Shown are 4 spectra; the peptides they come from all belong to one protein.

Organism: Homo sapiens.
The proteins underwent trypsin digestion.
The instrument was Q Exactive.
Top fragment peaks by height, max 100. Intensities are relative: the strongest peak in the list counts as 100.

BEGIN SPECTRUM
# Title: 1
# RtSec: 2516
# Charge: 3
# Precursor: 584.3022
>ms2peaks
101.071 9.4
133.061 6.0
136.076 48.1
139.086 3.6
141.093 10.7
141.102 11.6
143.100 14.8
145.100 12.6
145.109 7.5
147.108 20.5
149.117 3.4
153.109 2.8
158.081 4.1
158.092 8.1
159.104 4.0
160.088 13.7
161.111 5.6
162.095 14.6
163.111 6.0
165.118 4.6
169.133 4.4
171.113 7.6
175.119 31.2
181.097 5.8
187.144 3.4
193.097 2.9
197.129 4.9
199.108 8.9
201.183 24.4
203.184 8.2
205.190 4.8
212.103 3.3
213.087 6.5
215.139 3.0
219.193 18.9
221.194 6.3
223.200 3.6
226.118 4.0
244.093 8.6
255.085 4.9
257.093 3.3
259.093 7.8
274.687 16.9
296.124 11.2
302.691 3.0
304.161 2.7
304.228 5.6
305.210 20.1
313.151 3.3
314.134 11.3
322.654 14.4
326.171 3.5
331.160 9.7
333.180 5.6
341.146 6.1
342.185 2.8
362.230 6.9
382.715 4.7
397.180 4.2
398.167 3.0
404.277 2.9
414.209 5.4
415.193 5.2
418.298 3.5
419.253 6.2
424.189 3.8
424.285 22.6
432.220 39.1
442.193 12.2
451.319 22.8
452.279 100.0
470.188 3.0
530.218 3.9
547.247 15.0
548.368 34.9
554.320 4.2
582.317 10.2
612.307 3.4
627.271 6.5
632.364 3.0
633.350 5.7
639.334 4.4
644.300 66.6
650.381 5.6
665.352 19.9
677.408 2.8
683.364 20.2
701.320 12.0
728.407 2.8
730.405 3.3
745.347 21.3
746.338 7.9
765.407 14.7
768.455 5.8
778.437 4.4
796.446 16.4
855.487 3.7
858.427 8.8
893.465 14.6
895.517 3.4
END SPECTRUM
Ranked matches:
1) (itraq8)-FPTDQLTPDQER, 99%
Fragment matches: y1 175.119; y2 304.161; y3 432.220; y4 547.247; y5 644.300; y5(2+) 322.654; y6 745.347; y7 858.427; b1 452.279; b3 650.381; b4 765.407; b5 893.465; y1-17 158.092; y3-18 414.209; y3-17 415.193; y4-17 530.218; y5-17 627.271; b3-18 632.364; a1 424.285; PTD-18 internal 296.124; PTD internal 314.134; PDQ internal 341.146; PTDQ internal 442.193; PDQE internal 470.188; imm Q 101.071; tag ion 305.210

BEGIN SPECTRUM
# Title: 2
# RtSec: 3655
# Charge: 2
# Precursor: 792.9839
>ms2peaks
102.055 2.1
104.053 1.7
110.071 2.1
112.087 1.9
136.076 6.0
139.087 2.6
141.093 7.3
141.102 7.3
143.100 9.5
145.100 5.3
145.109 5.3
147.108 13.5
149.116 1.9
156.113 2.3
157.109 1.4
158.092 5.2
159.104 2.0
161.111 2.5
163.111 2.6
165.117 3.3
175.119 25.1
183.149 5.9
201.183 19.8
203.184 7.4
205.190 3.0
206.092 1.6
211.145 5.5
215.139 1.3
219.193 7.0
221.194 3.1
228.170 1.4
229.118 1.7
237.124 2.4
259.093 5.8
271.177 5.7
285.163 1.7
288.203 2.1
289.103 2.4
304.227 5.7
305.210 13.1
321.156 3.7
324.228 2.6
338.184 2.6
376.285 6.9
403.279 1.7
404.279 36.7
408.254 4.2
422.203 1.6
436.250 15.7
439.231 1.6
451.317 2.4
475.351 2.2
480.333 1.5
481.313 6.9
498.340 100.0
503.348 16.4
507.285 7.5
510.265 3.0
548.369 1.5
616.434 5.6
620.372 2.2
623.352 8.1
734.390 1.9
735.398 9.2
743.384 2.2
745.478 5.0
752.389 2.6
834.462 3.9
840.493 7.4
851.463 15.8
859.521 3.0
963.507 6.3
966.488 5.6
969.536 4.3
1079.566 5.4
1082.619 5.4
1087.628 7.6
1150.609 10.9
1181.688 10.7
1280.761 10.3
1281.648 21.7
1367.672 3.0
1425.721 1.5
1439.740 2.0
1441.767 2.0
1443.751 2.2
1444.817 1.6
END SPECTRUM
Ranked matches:
1) (itraq8)-VVLEGGIDPILR, 99%
Fragment matches: y1 175.119; y2 288.203; y4 498.340; y8 840.493; y9 969.536; y10 1082.619; y11 1181.688; b1 404.279; b2 503.348; b3 616.434; b4 745.478; b6 859.521; b8 1087.628; y1-18 157.109; y1-17 158.092; y2-17 271.177; y4-17 481.313; a1 376.285; a2 475.351; PI-28 internal 183.149; PI internal 211.145; ID internal 229.118; PIL internal 324.228; imm E 102.055; imm R-17 112.087; tag ion 305.210
Probable second peptide in the scan: (itraq8)-MALDVEIATYR (2+, m/z 793.43): y2 338.184; y3 439.231; y4 510.265; b3 620.372; y5 623.352; b4 735.398; y6 752.389; y7 851.463; b6 963.507; y8 966.488; y9 1079.566; y10 1150.609

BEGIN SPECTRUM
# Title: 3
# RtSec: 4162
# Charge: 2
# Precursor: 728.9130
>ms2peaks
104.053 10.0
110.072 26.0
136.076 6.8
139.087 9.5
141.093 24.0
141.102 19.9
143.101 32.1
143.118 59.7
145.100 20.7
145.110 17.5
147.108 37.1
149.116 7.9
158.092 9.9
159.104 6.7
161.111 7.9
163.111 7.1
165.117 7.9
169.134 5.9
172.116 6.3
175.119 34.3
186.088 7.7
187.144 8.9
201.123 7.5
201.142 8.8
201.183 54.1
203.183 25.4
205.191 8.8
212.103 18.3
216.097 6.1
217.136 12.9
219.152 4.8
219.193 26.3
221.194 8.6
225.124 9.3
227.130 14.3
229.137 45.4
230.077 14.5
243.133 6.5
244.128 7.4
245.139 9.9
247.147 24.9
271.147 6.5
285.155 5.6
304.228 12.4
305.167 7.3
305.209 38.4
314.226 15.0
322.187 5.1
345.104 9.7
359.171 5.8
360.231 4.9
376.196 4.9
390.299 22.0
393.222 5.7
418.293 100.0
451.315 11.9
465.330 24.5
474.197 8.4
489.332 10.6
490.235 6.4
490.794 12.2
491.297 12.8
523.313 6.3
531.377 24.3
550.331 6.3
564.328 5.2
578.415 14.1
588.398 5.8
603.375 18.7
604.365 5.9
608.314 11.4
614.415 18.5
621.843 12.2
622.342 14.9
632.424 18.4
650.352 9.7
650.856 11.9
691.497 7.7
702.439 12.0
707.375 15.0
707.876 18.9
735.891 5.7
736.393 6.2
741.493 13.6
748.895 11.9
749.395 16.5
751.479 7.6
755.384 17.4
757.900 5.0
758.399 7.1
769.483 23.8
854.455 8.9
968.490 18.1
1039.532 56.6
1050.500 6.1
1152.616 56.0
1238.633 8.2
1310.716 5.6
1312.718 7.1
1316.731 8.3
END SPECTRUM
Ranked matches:
1) (itraq8)-IANVFTNAFR, 99%
Fragment matches: y1 175.119; y2 322.187; y3 393.222; y5 608.314; y6 755.384; y7 854.455; y8 968.490; y9 1039.532; b1 418.293; b2 489.332; b3 603.375; b4 702.439; y1-17 158.092; y3-17 376.196; y4-17 490.235; a1 390.299; ANV internal 285.155; tag ion 305.209

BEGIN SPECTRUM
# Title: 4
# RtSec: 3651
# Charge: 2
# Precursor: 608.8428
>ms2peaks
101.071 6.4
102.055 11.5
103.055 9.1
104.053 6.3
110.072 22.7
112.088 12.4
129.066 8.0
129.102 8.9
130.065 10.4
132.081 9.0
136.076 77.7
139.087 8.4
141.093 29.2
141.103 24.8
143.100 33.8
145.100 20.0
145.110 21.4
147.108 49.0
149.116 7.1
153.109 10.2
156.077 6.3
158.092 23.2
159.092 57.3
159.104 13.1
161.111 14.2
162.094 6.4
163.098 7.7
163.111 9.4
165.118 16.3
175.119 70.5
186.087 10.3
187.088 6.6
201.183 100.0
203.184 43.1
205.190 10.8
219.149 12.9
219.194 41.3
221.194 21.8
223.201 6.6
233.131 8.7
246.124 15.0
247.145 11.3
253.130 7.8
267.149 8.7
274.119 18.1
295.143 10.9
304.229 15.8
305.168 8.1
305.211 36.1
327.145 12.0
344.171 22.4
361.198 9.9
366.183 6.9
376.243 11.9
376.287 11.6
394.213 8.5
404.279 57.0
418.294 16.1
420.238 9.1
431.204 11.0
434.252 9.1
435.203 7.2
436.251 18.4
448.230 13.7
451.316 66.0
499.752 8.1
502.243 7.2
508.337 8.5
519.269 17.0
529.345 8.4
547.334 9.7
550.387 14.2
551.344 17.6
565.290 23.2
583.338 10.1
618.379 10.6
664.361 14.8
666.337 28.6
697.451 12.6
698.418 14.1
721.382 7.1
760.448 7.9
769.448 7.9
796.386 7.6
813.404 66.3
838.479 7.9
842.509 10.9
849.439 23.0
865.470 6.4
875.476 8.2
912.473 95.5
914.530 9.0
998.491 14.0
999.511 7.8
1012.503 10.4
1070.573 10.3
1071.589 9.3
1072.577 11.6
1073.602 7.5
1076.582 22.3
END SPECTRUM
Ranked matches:
1) (itraq8)-VFFASWR, 99%
Fragment matches: y1 175.119; y2 361.198; y3 448.230; y4 519.269; y5 666.337; y6 813.404; b1 404.279; b2 551.344; b3 698.418; b4 769.448; y1-17 158.092; y2-17 344.171; y3-17 431.204; y4-17 502.243; y6-17 796.386; b5-18 838.479; a1 376.287; FFA internal 366.183; imm R-17 112.088; imm W 159.092; tag ion 305.211

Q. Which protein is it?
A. Myeloperoxidase (MPO, P05164).

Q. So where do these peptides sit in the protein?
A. FPTDQLTPDQER (237-248), IANVFTNAFR (490-499), VFFASWR (530-536), VVLEGGIDPILR (537-548).

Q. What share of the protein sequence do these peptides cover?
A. 6% coverage, from 41 of 745 residues.